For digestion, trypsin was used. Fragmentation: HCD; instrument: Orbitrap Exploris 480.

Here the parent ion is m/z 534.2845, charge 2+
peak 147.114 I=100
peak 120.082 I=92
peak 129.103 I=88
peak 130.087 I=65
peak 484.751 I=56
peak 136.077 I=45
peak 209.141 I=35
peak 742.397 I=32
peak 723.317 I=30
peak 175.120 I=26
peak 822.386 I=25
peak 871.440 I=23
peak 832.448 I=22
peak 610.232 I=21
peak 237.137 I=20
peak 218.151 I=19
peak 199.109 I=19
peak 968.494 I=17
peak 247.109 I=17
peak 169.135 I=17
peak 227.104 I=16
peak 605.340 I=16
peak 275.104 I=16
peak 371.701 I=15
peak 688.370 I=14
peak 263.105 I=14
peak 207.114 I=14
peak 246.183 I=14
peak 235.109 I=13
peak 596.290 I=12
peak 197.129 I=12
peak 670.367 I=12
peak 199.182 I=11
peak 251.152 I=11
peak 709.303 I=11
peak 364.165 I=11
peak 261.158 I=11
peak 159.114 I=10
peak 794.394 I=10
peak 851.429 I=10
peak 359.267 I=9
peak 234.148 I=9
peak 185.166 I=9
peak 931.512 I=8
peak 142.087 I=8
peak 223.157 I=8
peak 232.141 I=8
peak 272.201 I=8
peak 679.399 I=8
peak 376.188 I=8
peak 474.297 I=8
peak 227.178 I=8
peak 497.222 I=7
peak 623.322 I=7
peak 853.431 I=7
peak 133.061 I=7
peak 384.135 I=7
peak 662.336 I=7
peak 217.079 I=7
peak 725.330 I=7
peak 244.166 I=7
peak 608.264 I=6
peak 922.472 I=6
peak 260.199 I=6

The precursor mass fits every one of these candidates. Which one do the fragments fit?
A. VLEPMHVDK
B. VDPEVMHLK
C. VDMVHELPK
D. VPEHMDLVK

D, peptide VPEHMDLVK. Matching b and y ions: 3 for A, 4 for B, 4 for C and 13 for D.

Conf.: near certain
Assignments:
ion	m/z
y1	147.114
y1-H2O	129.103
y1-NH3	130.087
y8++	484.751
y6	742.397
int(PEHMDL)	723.317
b7	822.386
y7	871.440
int(PEHMD)	610.232
y8	968.494
a2	169.135
y5	605.340
y6++	371.701
y2	246.183
b2	197.129
b6	709.303
int(PEH)	364.165
a7	794.394
y3	359.267
y4	474.297
int(HMDL)	497.222
y7-H2O	853.431
int(HMD)	384.135